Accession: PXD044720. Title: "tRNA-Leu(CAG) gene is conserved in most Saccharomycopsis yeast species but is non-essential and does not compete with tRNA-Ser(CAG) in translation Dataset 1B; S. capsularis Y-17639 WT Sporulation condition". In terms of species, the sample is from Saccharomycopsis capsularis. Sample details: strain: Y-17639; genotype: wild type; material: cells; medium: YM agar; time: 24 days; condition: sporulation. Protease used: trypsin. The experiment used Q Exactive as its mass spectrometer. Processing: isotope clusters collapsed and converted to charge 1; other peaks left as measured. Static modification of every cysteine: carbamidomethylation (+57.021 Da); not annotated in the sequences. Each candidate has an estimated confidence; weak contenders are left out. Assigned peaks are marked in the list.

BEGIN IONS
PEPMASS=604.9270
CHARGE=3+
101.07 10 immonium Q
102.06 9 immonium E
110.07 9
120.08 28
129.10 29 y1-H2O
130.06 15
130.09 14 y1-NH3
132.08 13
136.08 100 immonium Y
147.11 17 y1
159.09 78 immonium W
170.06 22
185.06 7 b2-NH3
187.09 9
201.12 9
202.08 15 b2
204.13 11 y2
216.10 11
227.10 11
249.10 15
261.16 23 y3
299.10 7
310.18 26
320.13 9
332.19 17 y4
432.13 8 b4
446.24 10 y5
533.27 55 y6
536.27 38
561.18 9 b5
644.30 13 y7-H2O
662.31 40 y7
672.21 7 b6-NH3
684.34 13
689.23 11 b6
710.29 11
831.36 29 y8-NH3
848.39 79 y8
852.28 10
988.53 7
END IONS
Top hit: SNDDEQYIWESNAGGK (confidence 99%)
PTMs: none
Error: -0.4 ppm
Matched intensity: 69%
Protein match: Hsp90 family chaperone (DASC09_009120, A0AAV5QG49)
Measured neutral mass: 1811.759 Da
Order taken from the database: S1-N2, Y7-I8